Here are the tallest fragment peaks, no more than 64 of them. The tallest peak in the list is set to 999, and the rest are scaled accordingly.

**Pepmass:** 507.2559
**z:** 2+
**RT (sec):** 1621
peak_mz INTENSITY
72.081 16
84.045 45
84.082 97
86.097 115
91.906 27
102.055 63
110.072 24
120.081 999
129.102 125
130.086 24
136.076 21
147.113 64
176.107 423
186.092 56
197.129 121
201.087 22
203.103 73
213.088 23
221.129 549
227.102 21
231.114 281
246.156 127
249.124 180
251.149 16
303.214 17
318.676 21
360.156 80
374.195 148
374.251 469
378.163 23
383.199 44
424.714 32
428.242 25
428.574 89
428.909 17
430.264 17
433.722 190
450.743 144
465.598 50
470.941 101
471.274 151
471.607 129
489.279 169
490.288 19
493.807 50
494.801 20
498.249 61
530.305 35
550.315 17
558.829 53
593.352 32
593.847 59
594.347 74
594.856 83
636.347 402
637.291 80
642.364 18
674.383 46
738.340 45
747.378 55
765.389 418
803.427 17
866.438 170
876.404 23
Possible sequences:
1. FTEFDARK [secure, 99%]
Modifications: none
Chemical formula: C46H68N12O14
Calculated monoisotopic mass: 1012.4978 Da
Error: -0.5 ppm
Observed mass: 1012.497 Da
Residues whose order the peaks leave open: none
Assigned peaks:
  84.045 imm(E-H2O)
  84.082 imm(K-NH3)
  102.055 imm(E)
  120.081 imm(F)
  129.102 y1-H2O
  130.086 y1-NH3
  147.113 y1
  221.129 a2
  231.114 b2-H2O
  249.124 b2
  303.214 y2
  318.676 y5 2+
  360.156 b3-H2O
  374.195 y6-H2O 2+
  374.251 y3
  378.163 b3
  383.199 y6 2+
  424.714 y7-H2O 2+
  433.722 y7 2+
  489.279 y4
  498.249 precursor-H2O 2+
  636.347 y5
  747.378 y6-H2O
  765.389 y6
  866.438 y7

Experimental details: organism=Homo sapiens. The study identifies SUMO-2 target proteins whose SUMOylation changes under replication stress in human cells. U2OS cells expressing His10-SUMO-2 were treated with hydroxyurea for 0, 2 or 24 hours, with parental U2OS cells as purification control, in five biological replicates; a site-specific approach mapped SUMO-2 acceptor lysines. The sample: strain: U2OS; treatment: untreated; time: 0 h; extract: His10-SUMO-2 conjugate purification (denaturing). The protein sample was treated with trypsin for digestion. The spectra were recorded with HCD fragmentation.